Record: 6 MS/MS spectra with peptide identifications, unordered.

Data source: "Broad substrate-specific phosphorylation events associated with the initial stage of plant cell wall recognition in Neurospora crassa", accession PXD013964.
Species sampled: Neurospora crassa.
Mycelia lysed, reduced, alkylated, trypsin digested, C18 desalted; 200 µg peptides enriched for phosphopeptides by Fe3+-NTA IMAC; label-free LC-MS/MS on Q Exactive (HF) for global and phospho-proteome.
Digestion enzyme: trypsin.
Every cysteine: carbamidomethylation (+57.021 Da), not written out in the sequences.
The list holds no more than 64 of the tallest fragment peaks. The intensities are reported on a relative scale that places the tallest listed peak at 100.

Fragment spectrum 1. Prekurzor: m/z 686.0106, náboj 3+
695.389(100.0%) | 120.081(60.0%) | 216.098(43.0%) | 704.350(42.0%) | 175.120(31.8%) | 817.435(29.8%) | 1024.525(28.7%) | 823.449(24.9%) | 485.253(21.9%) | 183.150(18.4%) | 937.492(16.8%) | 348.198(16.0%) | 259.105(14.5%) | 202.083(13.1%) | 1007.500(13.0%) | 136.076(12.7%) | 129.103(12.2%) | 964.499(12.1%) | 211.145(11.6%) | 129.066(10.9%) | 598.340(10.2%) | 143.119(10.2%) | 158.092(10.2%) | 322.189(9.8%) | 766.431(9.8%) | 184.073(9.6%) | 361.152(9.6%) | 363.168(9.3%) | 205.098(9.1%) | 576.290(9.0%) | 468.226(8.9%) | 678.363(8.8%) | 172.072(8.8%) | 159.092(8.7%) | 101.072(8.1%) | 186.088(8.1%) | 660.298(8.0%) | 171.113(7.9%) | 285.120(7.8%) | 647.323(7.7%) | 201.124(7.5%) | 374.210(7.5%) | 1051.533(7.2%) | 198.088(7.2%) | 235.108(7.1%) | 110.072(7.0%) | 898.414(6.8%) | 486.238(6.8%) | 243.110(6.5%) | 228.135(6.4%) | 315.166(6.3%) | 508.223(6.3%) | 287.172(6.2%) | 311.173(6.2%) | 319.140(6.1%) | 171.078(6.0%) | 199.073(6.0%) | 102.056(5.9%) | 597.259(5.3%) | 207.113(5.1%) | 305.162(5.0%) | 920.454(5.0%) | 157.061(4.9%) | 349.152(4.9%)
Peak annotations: 101.072 (immonium Q), 120.081 (immonium F), 129.066 (int. GA), 136.076 (immonium Y), 143.119 (int. GI-CO), 158.092 (y1-NH3), 171.113 (int. GI), 172.072 (int. NG), 175.120 (y1), 183.150 (int. PI-CO), 184.073 (int. SN-H2O), 186.088 (int. QG), 198.088 (b2-H2O), 199.073 (b2-NH3), 201.124 (int. IS), 202.083 (int. SN), 207.113 (int. FS-CO), 211.145 (int. PI), 216.098 (b2), 228.135 (int. GGI), 235.108 (int. FS), 243.110 (int. QGG), 259.105 (int. SNG), 305.162 (y2-NH3), 315.166 (int. ISN), 322.189 (y2), 348.198 (y5^2), 349.152 (int. NFS), 363.168 (b3), 374.210 (int. PIY), 468.226 (y3-NH3), 485.253 (y3), 598.340 (y4), 660.298 (b7-NH3), 678.363 (y5-NH3), 695.389 (y5), 766.431 (y6), 823.449 (y7), 937.492 (y8), 1007.500 (y9-NH3), 1024.525 (y9)
ID: TNFSGGIQGGISNGAPIYFR
Confidence in the match: 99%
Modified residues: none
Precursor mass error: -3.6 ppm
Matched intensity: 74%
Protein match: Chorismate synthase aro-2 (aro-2, Q12640)

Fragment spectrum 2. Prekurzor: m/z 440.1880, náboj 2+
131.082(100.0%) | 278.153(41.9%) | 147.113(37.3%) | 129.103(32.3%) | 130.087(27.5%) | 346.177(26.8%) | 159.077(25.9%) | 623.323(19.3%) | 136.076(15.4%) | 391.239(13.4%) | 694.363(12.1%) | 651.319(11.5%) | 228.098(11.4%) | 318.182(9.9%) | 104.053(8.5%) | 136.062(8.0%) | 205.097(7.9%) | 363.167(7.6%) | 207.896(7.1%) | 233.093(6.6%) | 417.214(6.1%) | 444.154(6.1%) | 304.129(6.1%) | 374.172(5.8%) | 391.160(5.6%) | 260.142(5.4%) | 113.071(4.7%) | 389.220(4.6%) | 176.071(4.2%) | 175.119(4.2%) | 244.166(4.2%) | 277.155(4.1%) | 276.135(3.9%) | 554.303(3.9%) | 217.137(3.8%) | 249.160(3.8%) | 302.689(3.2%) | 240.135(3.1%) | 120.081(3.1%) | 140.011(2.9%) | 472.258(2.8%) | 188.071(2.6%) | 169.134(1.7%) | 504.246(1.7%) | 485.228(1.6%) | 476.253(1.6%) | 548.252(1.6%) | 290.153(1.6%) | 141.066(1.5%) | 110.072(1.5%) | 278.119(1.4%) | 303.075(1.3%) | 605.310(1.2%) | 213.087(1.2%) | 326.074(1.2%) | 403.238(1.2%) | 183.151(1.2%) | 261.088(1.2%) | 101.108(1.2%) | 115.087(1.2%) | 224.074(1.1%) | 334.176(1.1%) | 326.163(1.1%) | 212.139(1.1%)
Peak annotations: 101.108 (immonium K), 104.053 (immonium M), 129.103 (y1-H2O), 130.087 (y1-NH3), 131.082 (a2), 136.076 (immonium Y), 141.066 (b2-H2O), 147.113 (y1), 159.077 (b2), 228.098 (b3-H3PO4), 249.160 (int. YL-CO), 260.142 (y2-H2O), 277.155 (int. YL), 278.153 (y2), 326.074 (b3), 391.160 (b4-H3PO4), 391.239 (y3), 444.154 (int. S(ph)YL), 504.246 (b5-H3PO4), 554.303 (y4), 623.323 (y5-H3PO4), 694.363 (y6-H3PO4)
ID: SAS(ph)YLMK
Confidence in the match: 99%
Modified residues: phosphorylation on S3
Precursor mass error: +0.6 ppm
Matched intensity: 68%
Protein match: CBM21 domain-containing protein (NCU08779, U9W3Q8)

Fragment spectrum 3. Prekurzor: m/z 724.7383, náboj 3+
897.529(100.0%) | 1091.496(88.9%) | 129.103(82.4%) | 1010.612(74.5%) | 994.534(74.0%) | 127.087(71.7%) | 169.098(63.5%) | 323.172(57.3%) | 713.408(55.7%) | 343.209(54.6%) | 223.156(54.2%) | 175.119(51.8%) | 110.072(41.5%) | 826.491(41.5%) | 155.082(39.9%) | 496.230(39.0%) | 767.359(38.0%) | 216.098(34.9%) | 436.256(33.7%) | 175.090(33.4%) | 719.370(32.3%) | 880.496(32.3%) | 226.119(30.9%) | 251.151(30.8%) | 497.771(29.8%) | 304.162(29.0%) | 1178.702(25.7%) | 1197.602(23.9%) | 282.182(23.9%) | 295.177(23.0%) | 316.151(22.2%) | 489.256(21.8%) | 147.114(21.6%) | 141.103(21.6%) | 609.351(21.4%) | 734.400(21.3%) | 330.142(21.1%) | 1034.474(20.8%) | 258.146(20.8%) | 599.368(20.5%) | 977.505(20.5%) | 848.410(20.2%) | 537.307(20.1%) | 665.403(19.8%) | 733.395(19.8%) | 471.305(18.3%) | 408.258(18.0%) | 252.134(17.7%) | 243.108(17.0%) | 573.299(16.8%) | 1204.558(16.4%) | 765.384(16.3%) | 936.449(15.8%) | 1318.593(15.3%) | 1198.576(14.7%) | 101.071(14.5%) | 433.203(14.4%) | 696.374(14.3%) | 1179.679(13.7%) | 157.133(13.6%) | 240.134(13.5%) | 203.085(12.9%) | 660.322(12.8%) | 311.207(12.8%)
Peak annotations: 101.071 (immonium Q), 175.119 (y1), 252.134 (int. PGP), 282.182 (int. PAL), 330.142 (int. TNN), 343.209 (y3), 471.305 (y4), 489.256 (b10-NH3^2), 497.771 (b10^2), 537.307 (int. PGPTAI), 573.299 (b12-NH3^2), 599.368 (y5), 665.403 (b7), 696.374 (y6-NH3), 713.408 (y6), 826.491 (y7), 880.496 (b9), 897.529 (y8), 977.505 (b10-NH3), 994.534 (b10), 1010.612 (y9), 1178.702 (y11)
ID: KPGPTAITNNPALAINQKPAR
Confidence in the match: 90%
Modified residues: none
Precursor mass error: -11.2 ppm
Matched intensity: 38%
Protein match: Cell division control protein 73 C-terminal domain-containing protein (NCU16790, V5IND2)

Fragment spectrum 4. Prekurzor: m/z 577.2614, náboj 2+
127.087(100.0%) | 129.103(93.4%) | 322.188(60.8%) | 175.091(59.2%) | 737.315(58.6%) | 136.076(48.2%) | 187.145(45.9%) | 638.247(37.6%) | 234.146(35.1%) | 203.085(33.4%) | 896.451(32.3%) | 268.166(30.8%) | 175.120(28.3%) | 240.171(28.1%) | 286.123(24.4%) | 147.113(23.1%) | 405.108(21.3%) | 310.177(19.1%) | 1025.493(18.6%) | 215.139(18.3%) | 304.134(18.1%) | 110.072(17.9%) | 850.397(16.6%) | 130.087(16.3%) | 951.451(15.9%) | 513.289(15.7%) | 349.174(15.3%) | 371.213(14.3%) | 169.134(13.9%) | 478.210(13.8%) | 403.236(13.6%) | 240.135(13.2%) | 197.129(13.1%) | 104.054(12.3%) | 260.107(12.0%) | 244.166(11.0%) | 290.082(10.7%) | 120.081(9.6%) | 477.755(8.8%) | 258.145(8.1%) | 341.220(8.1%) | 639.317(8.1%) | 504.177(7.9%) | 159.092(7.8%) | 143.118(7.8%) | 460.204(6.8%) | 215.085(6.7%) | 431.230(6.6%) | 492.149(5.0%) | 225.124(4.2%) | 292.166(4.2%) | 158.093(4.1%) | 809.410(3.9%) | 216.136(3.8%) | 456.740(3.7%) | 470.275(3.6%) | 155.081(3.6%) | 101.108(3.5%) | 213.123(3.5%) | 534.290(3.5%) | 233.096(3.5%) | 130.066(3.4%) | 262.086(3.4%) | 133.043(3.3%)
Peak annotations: 101.108 (immonium K), 104.054 (immonium M), 129.103 (y1-H2O), 130.087 (y1-NH3), 133.043 (immonium C(cam)), 147.113 (y1), 175.091 (a2), 203.085 (b2), 216.136 (y2-H2O), 234.146 (y2), 286.123 (b3-H2O), 304.134 (b3), 349.174 (y3), 405.108 (int. CED), 460.204 (y4-H2O), 478.210 (y4), 504.177 (int. VCED), 638.247 (y5), 737.315 (y6), 850.397 (y7), 951.451 (y8)
ID: AMTIVCEDSK
Confidence in the match: 90%
Modified residues: only the fixed ones
Precursor mass error: -6.3 ppm
Matched intensity: 43%
Protein match: Eukaryotic translation initiation factor 3 subunit I (tif-34, Q7RXH4)

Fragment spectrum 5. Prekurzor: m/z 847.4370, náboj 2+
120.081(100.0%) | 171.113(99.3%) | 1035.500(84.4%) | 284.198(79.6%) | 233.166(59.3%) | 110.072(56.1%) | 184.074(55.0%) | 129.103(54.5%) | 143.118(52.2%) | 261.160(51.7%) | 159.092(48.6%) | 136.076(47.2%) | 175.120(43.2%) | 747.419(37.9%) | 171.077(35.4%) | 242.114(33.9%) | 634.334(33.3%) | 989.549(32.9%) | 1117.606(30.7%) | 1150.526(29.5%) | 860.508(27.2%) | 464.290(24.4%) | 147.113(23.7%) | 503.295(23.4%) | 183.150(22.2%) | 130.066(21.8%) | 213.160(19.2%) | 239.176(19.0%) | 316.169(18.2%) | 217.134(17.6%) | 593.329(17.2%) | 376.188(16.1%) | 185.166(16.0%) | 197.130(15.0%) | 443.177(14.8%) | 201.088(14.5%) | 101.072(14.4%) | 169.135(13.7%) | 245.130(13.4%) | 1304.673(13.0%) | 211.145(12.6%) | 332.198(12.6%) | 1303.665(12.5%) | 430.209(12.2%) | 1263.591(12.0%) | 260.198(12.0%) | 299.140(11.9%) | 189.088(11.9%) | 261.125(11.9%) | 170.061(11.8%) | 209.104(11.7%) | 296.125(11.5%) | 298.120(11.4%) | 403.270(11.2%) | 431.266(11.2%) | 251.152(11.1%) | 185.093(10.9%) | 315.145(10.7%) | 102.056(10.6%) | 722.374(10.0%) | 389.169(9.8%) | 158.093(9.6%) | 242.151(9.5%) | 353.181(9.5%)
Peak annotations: 102.056 (immonium E), 120.081 (immonium F), 129.103 (y1-H2O), 143.118 (a2), 147.113 (y1), 171.113 (b2), 260.198 (y2), 284.198 (b3), 376.188 (int. FLD), 403.270 (a4), 431.266 (b4), 443.177 (int. PSEE), 464.290 (y4), 593.329 (y5), 722.374 (y6), 1035.500 (y9), 1150.526 (y10)
ID: AVLFLDPSEEEGFLK
Confidence in the match: 99%
Modified residues: none
Precursor mass error: -0.9 ppm
Matched intensity: 38%
Protein match: ATP-dependent RNA helicase dbp-4 (dbp-4, Q7RZ35)

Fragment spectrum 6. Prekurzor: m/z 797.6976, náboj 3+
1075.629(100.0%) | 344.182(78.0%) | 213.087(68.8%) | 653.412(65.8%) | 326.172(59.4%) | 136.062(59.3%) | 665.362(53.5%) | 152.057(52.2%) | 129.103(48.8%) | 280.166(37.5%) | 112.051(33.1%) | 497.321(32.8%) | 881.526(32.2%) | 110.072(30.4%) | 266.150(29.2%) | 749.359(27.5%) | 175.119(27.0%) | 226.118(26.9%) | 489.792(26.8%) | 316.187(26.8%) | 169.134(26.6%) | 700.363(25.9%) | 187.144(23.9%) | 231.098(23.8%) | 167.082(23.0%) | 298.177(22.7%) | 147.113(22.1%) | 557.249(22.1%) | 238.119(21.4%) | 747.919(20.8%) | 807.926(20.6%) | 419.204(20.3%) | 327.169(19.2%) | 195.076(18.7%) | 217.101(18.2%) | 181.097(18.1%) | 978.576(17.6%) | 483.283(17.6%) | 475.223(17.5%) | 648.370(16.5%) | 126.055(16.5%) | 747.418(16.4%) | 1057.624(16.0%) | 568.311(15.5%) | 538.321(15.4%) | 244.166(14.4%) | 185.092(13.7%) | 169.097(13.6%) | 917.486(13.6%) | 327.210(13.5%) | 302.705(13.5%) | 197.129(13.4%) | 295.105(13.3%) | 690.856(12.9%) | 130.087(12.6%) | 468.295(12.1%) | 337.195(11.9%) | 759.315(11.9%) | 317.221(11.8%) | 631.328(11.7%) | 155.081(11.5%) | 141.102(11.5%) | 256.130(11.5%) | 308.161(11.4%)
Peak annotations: 110.072 (immonium H), 129.103 (y1-H2O), 130.087 (y1-NH3), 147.113 (y1), 213.087 (b2-H2O), 231.098 (b2), 244.166 (y2), 280.166 (int. TVP-H2O), 298.177 (int. TVP), 316.187 (a3), 326.172 (b3-H2O), 344.182 (b3), 475.223 (b4), 489.792 (y9^2), 497.321 (y4), 538.321 (y10^2), 648.370 (y12-H3PO4^2), 747.418 (y14-H3PO4^2), 747.919 (y14-H3PO4^2+i), 881.526 (y8), 978.576 (y9), 1057.624 (y10-H2O), 1075.629 (y10)
ID: (ac)-STIMASS(ph)PTHT(ph)PPPSTVPRPK
Confidence in the match: 85%
Lower-ranked matches: (ac)-STIMAS(ph)SPTHT(ph)PPPSTVPRPK (prob. 10%)
The peaks do not settle the modification site.
Modified residues: acetylation on the N-terminus, phosphorylation on S7 and phosphorylation on T11
Precursor mass error: -1.4 ppm
Matched intensity: 46%
Protein match: Glc8 protein (NCU08859, V5ILS5)